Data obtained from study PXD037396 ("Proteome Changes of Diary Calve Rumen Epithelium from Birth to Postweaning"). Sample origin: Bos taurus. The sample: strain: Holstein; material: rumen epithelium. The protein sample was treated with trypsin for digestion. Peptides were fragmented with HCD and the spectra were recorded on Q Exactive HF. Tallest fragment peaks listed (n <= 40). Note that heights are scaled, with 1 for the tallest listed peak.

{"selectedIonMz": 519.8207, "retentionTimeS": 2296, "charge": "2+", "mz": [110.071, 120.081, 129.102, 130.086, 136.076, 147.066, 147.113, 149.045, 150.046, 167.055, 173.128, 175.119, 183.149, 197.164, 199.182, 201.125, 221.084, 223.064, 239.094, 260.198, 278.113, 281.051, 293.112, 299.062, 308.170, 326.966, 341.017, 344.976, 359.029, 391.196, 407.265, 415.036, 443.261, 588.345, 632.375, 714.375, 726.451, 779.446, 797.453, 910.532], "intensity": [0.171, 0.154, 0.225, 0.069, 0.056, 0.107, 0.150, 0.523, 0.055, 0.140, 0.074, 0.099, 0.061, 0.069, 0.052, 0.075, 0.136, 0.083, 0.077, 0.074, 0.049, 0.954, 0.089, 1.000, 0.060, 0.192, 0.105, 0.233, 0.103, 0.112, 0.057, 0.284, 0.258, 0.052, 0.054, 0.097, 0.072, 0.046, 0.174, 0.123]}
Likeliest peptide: KLYNLFLK 90%
Molecular formula: C52H83N11O11 | Error: -0.5 ppm | Backbone bonds with an ion: 5 of 7 | Residues whose order the peaks leave open: Y3-L5
Marked peaks: F immonium 120.081, y1-18 129.102, y1-17 130.086, Y immonium 136.076, y1 147.113, y2 260.198, y3 407.265, b5 632.375, b6 779.446, y6 797.453, y7 910.532